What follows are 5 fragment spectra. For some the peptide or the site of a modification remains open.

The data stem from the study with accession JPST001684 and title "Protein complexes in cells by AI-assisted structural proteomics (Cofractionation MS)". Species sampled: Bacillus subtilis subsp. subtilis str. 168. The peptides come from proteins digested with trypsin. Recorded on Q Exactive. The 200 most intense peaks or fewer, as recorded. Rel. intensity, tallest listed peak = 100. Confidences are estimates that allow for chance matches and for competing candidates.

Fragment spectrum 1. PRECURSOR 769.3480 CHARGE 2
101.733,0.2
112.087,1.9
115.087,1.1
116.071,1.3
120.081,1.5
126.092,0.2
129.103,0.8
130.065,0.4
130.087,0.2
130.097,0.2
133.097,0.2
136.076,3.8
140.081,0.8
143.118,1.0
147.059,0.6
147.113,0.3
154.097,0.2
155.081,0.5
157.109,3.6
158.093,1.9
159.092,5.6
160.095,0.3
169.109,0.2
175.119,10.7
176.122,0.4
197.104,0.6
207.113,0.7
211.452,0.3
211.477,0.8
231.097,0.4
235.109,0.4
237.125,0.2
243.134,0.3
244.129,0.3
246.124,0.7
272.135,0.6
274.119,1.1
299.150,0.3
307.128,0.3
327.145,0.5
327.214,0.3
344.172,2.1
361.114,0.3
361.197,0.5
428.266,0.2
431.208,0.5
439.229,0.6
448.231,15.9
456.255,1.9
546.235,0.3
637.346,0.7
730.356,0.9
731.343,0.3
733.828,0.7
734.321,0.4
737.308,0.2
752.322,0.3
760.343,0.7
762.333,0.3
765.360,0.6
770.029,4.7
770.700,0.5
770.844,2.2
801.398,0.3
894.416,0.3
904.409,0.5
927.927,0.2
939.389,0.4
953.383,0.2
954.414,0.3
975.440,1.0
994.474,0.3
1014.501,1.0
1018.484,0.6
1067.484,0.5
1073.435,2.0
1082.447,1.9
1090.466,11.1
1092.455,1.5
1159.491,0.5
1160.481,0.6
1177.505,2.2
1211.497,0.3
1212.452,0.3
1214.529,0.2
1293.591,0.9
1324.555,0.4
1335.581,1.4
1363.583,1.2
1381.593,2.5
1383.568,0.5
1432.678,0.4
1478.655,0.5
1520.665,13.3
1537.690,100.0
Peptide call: RGLEE[+14.0157]MC[+71.0371]ADSWR (very low, 35%)
Neutral mass: 1536.681 Da
Identified fragments: y1 175.119, y2 361.197, y3 448.231, y7 939.389, y8 1082.447, y9 1211.497, y10 1324.555, y11 1381.593, b3 327.214, b4 456.255, b6 730.356, b7 904.409, b8 975.440, b9 1090.466, b10 1177.505, b11 1363.583, y1-H2O 157.109, y1-NH3 158.093, y2-NH3 344.172, y3-NH3 431.208, y4-NH3 546.235, b2-NH3 197.104, b4-NH3 439.229, b9-NH3 1073.435, b10-H2O 1159.491, b10-NH3 1160.481, a4 428.266, a11 1335.581, p-H2O(2+) 760.343, p 1537.690, Imm-R-NH3 112.087, Imm-W 159.092, Imm-W isotope 160.095, y1 isotope 176.122

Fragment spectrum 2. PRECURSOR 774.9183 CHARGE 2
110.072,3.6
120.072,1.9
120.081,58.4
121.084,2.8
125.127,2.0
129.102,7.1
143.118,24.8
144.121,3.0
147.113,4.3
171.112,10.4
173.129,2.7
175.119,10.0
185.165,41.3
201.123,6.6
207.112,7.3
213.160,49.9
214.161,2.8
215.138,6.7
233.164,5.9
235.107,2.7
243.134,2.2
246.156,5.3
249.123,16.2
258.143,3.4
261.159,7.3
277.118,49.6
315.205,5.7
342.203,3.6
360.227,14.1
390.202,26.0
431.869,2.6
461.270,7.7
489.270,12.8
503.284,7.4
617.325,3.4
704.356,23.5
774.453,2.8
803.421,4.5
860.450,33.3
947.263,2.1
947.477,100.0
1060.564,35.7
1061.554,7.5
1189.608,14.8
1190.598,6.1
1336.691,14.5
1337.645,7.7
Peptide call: VLFEISGVSEE(+14.02)VAR (low, 60%); else VLFEISGVSE(+14.02)EVAR (very low, 30%)
Localization is not certain.
Neutral mass: 1547.822 Da
Identified fragments, taking the likeliest candidate: y1 175.119, y2 246.156, y5 617.325, y6 704.356, y7 803.421, y8 860.450, y9 947.477, y10 1060.564, y11 1189.608, b2 213.160, b3 360.227, b4 489.270, b10 1061.554, a2 185.165, VA-CO internal 143.118, VA internal 171.112, IS-CO internal 173.129, IS internal 201.123, EI-CO internal 215.138, LF-CO internal 233.164, EI internal 243.134, FE-CO internal 249.123, ISG internal 258.143, LF internal 261.159, FE internal 277.118, LFE internal 390.202, LFEI internal 503.284, Imm-F 120.081, Imm-F isotope 121.084, VA-CO internal isotope 144.121, b2 isotope 214.161

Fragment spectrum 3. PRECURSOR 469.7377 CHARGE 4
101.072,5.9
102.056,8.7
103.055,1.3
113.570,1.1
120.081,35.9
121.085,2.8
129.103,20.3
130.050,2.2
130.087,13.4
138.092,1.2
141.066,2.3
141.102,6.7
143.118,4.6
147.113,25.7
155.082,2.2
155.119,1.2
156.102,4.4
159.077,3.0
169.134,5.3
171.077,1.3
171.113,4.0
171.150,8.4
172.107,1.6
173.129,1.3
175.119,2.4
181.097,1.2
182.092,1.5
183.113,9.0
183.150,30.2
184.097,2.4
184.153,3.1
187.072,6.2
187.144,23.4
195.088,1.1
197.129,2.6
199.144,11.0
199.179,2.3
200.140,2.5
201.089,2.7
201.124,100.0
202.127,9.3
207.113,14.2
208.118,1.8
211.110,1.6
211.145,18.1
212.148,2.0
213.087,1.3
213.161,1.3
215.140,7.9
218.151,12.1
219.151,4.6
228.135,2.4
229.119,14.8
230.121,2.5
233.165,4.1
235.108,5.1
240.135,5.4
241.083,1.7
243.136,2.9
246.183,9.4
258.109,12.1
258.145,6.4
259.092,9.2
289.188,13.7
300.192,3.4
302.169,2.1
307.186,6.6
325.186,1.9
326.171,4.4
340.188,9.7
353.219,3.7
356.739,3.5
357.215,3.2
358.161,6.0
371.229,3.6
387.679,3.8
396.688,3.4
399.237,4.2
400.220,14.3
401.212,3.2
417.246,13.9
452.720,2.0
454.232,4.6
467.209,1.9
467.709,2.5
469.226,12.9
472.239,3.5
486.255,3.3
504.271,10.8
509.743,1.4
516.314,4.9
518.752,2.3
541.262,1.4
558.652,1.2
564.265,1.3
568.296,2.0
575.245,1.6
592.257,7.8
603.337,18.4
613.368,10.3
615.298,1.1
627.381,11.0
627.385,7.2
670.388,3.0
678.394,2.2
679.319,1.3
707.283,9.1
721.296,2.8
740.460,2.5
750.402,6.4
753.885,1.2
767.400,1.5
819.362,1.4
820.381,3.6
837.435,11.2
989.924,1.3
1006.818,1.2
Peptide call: DLPLEEVDINTPVQAAK plus an aluminium ion in place of three protons (+23.958 Da), site not determined (high, 90%)
Neutral mass: 1874.922 Da
Identified fragments: y1 147.113, y2 218.151, y3 289.188, y4 417.246, y5 516.314, y6 613.368, y6(2+) 307.186, b2 229.119, b3 326.171, b5 592.257, b6 721.296, y1-H2O 129.103, y1-NH3 130.087, y2-H2O 200.140, y4-H2O 399.237, y4-NH3 400.220, b2-H2O 211.110, a2 201.124, a5 564.265, PVQ internal 325.186, PLE(+23.96)EVD internal 707.283, Imm-Q 101.072, Imm-E 102.056, a2 isotope 202.127, b2 isotope 230.121

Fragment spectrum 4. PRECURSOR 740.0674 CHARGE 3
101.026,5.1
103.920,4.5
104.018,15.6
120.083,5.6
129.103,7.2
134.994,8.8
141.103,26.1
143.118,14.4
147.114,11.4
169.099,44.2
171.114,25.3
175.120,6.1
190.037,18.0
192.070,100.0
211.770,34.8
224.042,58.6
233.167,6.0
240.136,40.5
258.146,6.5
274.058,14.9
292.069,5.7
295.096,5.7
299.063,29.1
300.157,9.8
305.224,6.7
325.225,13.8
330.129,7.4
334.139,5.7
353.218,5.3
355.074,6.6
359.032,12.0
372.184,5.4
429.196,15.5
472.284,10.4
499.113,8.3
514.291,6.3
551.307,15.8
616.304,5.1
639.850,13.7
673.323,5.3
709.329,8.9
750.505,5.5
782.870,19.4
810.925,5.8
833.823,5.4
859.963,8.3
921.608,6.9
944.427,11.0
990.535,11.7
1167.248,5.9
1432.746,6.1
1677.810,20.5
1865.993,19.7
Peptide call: APAIFVVQNN(+0.98)RYAISTPVEK (low, 45%); else APAIFVVQN(+0.98)NRYAISTPVEK (very low, 20%); else APAIFVVQ(+0.98)NNRYAISTPVEK (very low, 15%)
Localization is not certain.
Neutral mass: 2217.180 Da
Identified fragments, taking the likeliest candidate: y1 147.114, y4 472.284, y11(2+) 639.850, y15(2+) 859.963, y16 1865.993, b2 169.099, b3 240.136, b4 353.218, y1-H2O 129.103, y2-H2O 258.146, a2 141.103, a4 325.225, Imm-F 120.083

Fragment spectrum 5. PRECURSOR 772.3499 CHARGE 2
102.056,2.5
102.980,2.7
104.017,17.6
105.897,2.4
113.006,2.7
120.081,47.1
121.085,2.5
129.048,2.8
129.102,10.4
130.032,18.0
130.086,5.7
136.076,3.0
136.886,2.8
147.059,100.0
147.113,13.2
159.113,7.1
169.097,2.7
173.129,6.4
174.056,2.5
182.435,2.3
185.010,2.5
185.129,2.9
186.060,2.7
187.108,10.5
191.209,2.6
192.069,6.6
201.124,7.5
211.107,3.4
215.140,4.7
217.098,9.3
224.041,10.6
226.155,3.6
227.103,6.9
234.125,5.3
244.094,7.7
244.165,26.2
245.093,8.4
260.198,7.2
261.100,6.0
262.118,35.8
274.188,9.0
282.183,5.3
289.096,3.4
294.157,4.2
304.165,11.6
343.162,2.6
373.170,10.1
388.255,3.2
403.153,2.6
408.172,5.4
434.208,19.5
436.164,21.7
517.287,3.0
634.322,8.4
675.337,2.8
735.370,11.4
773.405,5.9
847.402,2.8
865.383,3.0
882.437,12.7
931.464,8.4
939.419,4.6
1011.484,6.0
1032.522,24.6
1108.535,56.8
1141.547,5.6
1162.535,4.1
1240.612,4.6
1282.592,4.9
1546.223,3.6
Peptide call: FNC[+71.0371]PEFTSLC[+71.0371]P[+15.9949]K (very low, 25%)
Neutral mass: 1542.685 Da
Identified fragments: y1 147.113, y3 434.208, y5 634.322, y6 735.370, y7 882.437, y8 1011.484, y9 1108.535, y10 1282.592, b2 262.118, b3 436.164, y1-H2O 129.102, y1-NH3 130.086, b2-NH3 245.093, a2 234.125, a3 408.172, PEFTSL internal 675.337, Imm-E 102.056, Imm-F 120.081, Imm-F isotope 121.085